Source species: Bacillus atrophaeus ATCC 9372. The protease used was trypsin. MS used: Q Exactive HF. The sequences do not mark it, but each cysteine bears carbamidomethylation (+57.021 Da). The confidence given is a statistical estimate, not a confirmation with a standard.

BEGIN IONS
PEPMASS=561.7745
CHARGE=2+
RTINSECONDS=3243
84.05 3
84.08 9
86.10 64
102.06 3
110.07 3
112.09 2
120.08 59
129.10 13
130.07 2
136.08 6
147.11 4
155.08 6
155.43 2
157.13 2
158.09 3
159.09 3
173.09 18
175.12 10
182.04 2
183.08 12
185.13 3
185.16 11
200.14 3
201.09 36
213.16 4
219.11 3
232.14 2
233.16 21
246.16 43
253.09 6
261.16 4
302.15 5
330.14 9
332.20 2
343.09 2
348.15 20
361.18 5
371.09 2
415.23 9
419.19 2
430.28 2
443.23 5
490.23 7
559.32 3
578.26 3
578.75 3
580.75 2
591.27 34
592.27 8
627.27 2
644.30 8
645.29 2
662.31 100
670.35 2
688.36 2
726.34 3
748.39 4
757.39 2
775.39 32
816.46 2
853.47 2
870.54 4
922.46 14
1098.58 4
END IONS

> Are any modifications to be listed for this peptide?
No, there is none to report.

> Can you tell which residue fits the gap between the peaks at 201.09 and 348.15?
A residue mass of 147.07, that of phenylalanine (F), matches the observed gap of 147.06.

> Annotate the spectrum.
mz,ion
175.12,y1 +R
246.16,y2 +A
361.18,y3 +D
490.23,y4 +E
591.27,y5 +T
662.31,y6 +A
775.39,y7 +I
922.46,y8 +F
201.09,b2 +EA
348.15,b3 +F
158.09,y1-NH3
644.30,y6-H2O
183.08,b2-H2O
330.14,b3-H2O
443.23,b4-H2O
102.06,a1
173.09,a2
157.13,int(IA-CO)
185.13,int(IA)
219.11,int(AF)
233.16,int(FI-CO)
261.16,int(FI)
332.20,int(AFI)
84.05,imm(E-H2O)
86.10,imm(L/I)
112.09,imm(R-NH3)
120.08,imm(F)

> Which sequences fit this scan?
#1 EAFIATEDAR - 0.99

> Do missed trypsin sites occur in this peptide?
None were missed.

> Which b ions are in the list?
b2 and b3.

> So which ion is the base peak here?
m/z 662.31 is assigned as y6, that is, the last 6 residues (ATEDAR), charge 1+.